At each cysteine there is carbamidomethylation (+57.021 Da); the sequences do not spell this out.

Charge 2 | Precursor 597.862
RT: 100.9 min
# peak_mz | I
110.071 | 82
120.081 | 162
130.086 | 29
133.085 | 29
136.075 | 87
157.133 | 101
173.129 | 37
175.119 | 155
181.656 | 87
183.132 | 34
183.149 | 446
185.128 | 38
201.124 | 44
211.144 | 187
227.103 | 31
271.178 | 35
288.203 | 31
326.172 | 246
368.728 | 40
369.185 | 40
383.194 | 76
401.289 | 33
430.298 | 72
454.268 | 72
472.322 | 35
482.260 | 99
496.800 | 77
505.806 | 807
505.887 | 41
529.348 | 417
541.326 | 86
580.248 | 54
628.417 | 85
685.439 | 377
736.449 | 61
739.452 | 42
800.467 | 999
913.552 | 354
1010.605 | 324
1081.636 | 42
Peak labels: 175.119 y1 +R, 288.203 y2 +L, 401.289 y3 +L, 472.322 y4 +A, 529.348 y5 +G, 628.417 y6 +V, 685.439 y7 +G, 800.467 y8 +D, 913.552 y9 +L, 1010.605 y10 +P, 505.806 y10^2, 1081.636 y11 +A, 541.326 y11^2, 185.128 b2 +IA, 271.178 y2-NH3, 496.800 y10-H2O^2, 157.133 a2, 183.149 int(PL-CO), 211.144 int(PL), 326.172 int(PLD), 383.194 int(PLDG), 482.260 int(PLDGV)
Proposed peptides:
  IAPLDGVGALLR | 0.99
Explained intensity: 83%
Bond coverage: 11 of 11
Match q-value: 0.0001
Protein's organism: Mycobacterium tuberculosis
Measured neutral mass: 1193.709 Da
Order not fixed by the main ion series: none

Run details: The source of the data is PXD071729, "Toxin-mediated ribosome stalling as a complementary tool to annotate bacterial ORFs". The biological material was derived from Mycobacterium tuberculosis H37Rv. Cleavage enzyme: trypsin. Acquisition was done on Orbitrap Eclipse.